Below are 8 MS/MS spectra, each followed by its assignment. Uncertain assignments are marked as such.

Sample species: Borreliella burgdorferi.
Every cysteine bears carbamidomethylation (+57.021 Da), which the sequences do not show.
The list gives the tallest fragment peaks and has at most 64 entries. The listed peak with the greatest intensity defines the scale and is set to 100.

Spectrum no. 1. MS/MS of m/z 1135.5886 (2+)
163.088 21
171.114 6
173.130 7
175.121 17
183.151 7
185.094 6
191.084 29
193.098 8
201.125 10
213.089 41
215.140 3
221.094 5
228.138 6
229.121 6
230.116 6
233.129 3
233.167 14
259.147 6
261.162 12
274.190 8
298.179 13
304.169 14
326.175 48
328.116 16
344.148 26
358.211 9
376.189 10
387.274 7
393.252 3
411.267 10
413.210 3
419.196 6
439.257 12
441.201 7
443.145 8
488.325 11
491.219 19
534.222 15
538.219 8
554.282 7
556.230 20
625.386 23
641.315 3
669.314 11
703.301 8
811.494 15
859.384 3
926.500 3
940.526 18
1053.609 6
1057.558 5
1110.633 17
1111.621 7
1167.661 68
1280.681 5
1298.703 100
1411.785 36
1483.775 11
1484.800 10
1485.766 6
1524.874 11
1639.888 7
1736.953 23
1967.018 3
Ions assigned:
int(GI)	171.114
y1	175.121
int(DP-CO)	185.094
int(LD-CO)	201.125
int(DP)	213.089
int(TL)	215.140
int(GGI)	228.138
int(LD)	229.121
y2	274.190
int(PDL)	326.175
int(DDP)	328.116
int(LDD)	344.148
y3	387.274
int(PDLI)	439.257
int(LDDP)	441.201
int(DDPD)	443.145
y4	488.325
y5	625.386
y7	811.494
y17^2	926.500
y8	940.526
y9	1053.609
y10	1110.633
y10+i	1111.621
y11	1167.661
y12-H2O	1280.681
y12	1298.703
y13	1411.785
y14	1524.874
y15	1639.888
y16	1736.953
y18	1967.018
Sequence: (+42.01)-FLDDPDLIMGGIESVHTLVR at M+1 (almost certain, 99%)
Measured neutral mass: 2269.163 Da (M+1 peak)

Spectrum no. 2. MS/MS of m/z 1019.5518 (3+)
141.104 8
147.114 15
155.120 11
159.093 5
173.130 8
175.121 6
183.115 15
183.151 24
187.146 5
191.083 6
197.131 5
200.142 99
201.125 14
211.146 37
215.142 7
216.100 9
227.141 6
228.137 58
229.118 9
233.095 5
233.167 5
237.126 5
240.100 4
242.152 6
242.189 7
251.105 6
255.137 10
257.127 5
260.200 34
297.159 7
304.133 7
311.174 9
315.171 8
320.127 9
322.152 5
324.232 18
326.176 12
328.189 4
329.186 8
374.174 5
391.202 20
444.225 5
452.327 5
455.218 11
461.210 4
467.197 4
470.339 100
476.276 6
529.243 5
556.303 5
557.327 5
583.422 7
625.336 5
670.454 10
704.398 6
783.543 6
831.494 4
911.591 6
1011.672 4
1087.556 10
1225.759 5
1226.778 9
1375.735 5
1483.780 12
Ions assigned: no assignments
Sequence: no confident match
Measured neutral mass: 3055.634 Da

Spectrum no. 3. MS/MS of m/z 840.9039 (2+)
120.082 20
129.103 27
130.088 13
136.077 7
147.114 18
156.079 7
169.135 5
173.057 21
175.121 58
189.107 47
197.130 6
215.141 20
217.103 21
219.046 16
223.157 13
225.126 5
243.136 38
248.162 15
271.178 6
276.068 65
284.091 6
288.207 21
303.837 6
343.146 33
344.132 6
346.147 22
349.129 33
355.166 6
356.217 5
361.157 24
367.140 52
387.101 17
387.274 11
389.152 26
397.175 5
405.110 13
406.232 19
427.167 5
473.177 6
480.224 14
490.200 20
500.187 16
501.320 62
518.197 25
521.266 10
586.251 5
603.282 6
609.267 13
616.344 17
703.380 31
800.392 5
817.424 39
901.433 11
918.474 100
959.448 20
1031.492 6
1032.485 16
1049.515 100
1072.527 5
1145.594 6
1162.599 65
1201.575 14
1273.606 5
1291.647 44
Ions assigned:
y1	175.121
int(IE-CO)	215.141
int(IE-H2O)	225.126
int(IE)	243.136
y2-NH3	271.178
b2	276.068
y2	288.207
int(IEL)	356.217
a3	361.157
y3	387.274
b3	389.152
a4	490.200
b4-H2O	500.187
y4	501.320
b4	518.197
y5	616.344
y6	703.380
y7-NH3	800.392
y7	817.424
y8	918.474
y9-NH3	1032.485
y9	1049.515
y10	1162.599
y11	1291.647
Sequence: DCIELMTNSDNVIR at M+1 (almost certain, 99%)
Measured neutral mass: 1679.793 Da (M+1 peak)

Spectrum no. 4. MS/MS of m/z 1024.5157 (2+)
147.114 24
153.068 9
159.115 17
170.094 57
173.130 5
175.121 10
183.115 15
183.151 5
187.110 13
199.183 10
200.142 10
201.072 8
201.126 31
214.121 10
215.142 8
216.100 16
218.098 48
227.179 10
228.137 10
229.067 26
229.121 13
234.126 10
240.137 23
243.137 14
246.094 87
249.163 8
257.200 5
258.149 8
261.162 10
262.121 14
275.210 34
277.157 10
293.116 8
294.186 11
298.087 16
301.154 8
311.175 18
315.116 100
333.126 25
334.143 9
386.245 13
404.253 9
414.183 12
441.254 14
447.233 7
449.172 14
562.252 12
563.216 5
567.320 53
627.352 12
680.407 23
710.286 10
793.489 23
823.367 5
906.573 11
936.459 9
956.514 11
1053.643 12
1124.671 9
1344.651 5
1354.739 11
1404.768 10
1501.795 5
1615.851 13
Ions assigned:
y1	147.114
int(SV-CO)	159.115
int(SV)	187.110
int(IL-CO)	199.183
int(VN)	214.121
a2	218.098
int(IL)	227.179
b2-NH3	229.067
int(NF-CO)	234.126
int(EK-H2O)	240.137
b2	246.094
int(IY-CO)	249.163
y2-H2O	257.200
int(EK)	258.149
int(FI)	261.162
int(NF)	262.121
y2	275.210
int(IY)	277.157
int(YE)	293.116
int(SVN)	301.154
b3-H2O	315.116
b3	333.126
int(DAF)	334.143
y3-H2O	386.245
y3	404.253
b4-H2O	414.183
int(DAFI)	447.233
int(FDDA)	449.172
y4	567.320
y5	680.407
y6	793.489
y7	906.573
y8	1053.643
y9	1124.671
y11	1354.739
y12	1501.795
y13	1615.851
Sequence: NMSVNFDDAFILIYEKK at M+1 (highly likely, 85%)
Measured neutral mass: 2047.017 Da (M+1 peak)

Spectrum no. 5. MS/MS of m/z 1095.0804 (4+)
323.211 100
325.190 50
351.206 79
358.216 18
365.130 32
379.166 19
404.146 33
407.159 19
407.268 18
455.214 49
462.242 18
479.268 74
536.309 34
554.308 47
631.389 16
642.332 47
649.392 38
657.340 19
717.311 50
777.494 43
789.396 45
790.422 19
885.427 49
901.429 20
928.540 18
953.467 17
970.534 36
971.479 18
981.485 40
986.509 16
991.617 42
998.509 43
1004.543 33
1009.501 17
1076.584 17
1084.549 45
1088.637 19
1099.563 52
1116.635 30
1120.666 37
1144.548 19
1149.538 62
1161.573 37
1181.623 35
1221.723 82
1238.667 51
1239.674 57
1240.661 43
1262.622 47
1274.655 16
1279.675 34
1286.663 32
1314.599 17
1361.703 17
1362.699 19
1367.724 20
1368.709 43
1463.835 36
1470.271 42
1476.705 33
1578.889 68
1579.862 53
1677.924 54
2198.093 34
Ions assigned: no assignments
Sequence: not identified
Measured neutral mass: 4376.292 Da

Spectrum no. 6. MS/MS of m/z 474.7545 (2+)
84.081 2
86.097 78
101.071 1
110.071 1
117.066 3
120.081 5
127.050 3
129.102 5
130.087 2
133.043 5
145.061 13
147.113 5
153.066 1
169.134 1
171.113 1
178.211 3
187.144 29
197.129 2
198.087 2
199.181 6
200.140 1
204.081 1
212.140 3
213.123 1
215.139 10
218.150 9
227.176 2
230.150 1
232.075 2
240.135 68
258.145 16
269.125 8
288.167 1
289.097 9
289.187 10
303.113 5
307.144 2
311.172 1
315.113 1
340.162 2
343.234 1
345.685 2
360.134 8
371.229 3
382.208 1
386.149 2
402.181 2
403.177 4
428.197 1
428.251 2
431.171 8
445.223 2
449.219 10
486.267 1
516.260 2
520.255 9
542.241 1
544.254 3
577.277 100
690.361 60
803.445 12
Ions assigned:
K-NH3 immonium	84.081
L/I immonium	86.097
y1-H2O	129.102
y1-NH3	130.087
C(cam) immonium	133.043
y1	147.113
int(LG)	171.113
int(LL-CO)	199.181
y2-H2O	200.140
int(AC-CO)	204.081
y2	218.150
int(LL)	227.176
int(AC)	232.075
int(GAC)	289.097
y3	289.187
int(ACA)	303.113
y7^2	345.685
int(GACA)	360.134
int(LGAC)	402.181
y4	449.219
y5	520.255
y6	577.277
y7	690.361
y8	803.445
Sequence: (+42.01)-TLLGACAAK at M+2 (highly likely, 90%)
Measured neutral mass: 947.494 Da (M+2 peak)

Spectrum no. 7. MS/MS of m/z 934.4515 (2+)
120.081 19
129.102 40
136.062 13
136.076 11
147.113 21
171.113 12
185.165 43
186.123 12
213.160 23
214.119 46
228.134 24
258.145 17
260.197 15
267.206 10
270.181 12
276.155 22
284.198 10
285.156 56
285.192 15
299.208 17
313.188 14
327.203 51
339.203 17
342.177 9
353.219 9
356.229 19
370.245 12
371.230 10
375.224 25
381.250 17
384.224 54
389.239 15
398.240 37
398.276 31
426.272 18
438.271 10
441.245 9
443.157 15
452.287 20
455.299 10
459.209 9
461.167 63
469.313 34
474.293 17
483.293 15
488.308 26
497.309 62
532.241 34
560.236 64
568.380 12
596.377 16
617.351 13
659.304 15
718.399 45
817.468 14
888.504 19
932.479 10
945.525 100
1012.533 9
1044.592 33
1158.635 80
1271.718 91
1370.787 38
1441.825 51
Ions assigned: no assignments
Sequence: no peptide assigned
Measured neutral mass: 1866.888 Da

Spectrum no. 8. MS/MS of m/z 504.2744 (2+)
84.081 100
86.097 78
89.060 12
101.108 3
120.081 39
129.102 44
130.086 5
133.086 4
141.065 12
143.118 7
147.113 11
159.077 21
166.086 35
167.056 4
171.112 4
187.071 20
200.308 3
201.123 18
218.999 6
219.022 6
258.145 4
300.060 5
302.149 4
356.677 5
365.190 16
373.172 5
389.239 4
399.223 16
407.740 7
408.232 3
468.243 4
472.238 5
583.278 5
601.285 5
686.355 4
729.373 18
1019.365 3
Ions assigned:
K-NH3 immonium	84.081
L/I immonium	86.097
a1	101.108
y1-H2O	129.102
y1-NH3	130.086
y1	147.113
b2	258.145
b6-NH3^2	356.677
b6^2	365.190
b3	373.172
int(N(+0.98)N(+0.98)LK)	472.238
b5-H2O	583.278
b5	601.285
b6	729.373
Sequence: KEN(+0.98)N(+0.98)LKEK at M+3 (almost certain, 98%)
Measured neutral mass: 1006.534 Da (M+3 peak)